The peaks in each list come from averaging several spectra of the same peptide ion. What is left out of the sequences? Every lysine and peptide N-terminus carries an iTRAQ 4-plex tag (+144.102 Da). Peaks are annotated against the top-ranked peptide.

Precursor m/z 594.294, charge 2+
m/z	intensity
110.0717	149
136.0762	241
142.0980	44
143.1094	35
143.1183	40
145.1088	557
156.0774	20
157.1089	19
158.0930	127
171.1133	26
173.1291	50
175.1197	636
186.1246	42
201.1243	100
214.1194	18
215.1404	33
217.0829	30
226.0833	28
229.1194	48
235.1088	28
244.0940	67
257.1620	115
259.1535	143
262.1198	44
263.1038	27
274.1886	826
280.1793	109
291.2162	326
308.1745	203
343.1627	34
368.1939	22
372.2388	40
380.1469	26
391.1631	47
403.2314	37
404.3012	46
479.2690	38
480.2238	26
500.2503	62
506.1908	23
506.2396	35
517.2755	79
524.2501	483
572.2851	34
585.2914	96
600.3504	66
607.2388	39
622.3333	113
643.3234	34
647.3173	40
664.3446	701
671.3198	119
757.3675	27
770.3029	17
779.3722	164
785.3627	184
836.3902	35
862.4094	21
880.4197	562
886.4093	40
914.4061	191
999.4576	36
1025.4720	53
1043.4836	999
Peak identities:
y1 175.1197
y2 274.1886
y3 403.2314
y4 517.2755
y5 664.3446
y6 779.3722
y7 880.4197
b1 308.1745
b3 524.2501
b4 671.3198
b5 785.3627
b6 914.4061
y1-H2O 157.1089
y1-NH3 158.0930
y2-NH3 257.1620
y4-NH3 500.2503
y5-NH3 647.3173
y7-H2O 862.4094
b3-H2O 506.2396
a1 280.1793
a4 643.3234
a5 757.3675
a6 886.4093
precursor-H2O++ 585.2914
internal-EV-CO 201.1243
internal-TD 217.0829
internal-NE-H2O 226.0833
internal-EV 229.1194
internal-DF-CO 235.1088
internal-NE 244.0940
internal-FN 262.1198
internal-DF 263.1038
internal-NEV 343.1627
internal-FNE 391.1631
internal-DFNE 506.1908
imm Y 136.0762
whole tag 145.1088
Proposed sequence: YTDFNEVR
Estimated confidence: secure
Also possible: none
Theoretical neutral mass: 1186.5740 Da | Explained intensity: 71% | Bond coverage: 7 of 7 | Stretches of unproven order: none

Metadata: This sample is of Plasmodium falciparum origin. Fragmentation was done with HCD.